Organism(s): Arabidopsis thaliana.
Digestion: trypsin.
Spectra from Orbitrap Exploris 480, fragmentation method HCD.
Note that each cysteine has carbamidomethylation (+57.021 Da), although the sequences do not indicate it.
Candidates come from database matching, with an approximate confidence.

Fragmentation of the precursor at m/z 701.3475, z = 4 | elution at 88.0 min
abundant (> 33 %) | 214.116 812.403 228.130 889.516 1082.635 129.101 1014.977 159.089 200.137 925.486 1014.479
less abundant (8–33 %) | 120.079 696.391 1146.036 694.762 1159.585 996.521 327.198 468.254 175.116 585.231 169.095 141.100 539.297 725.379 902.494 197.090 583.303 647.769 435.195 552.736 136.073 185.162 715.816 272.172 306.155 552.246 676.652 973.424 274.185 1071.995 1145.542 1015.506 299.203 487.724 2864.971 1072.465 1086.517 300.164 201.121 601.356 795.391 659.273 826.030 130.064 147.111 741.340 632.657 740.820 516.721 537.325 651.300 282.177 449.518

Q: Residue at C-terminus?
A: Arginine [R].

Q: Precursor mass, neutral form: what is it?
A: Subtract 1.00728 from the m/z and multiply the result by 4: 2801.361 Da.

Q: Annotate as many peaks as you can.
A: 120.079 imm. F, 136.073 imm. Y, 159.089 imm. W, 175.116 y1+, 197.090 b2-NH3+, 214.116 b2+, 299.203 a3+, 327.198 b3+, 539.297 y4+, 676.652 y16+++, 725.379 y5+, 812.403 y6+, 925.486 y7+, 996.521 y8+, 1014.479 y16++, 1014.977 y16++ 13C, 1071.995 y17++, 1159.585 y9+

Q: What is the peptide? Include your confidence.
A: VNLWFDPSRDFHEYAISWNHLR, secure

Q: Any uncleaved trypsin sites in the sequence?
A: Missed cleavage count: 1; located after R9.

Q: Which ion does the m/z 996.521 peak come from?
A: The ion y8+ gives the peak at m/z 996.521; it corresponds to the last 8 residues (AISWNHLR), charge 1+.

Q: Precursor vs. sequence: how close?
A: That is an error of +5.2 ppm, since the calculated m/z is 701.3438.

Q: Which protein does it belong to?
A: Probable xyloglucan endotransglucosylase/hydrolase protein 7 (XTH7, Q8LER3), residues 141 to 162 (other genes whose proteins hold it: 1).